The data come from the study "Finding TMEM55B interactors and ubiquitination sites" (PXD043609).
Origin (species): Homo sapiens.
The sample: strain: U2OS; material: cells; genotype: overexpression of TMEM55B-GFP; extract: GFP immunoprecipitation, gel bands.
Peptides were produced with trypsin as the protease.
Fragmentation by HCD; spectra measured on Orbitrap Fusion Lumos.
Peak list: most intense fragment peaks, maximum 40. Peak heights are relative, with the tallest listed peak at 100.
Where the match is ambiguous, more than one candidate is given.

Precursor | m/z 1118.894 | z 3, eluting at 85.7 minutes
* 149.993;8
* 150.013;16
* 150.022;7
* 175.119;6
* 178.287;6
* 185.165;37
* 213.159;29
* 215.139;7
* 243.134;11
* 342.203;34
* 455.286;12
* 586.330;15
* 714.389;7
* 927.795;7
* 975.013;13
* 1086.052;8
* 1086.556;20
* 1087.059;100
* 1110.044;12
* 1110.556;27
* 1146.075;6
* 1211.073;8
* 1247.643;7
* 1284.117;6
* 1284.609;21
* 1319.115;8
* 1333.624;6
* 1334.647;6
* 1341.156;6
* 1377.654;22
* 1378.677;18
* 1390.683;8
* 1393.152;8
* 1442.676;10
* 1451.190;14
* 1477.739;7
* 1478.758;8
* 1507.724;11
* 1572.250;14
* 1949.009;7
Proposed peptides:
* VIELFSVC[+57.0215]TNEDPKDRPSAAHIVEALETDV, probability 0.60
* anything else, probability 0.40
Neutral mass: 3353.660 Da
Peak assignments: a2 at 185.165, b3 at 342.203, b2 at 213.159, b4 at 455.286, y23^2 at 1284.117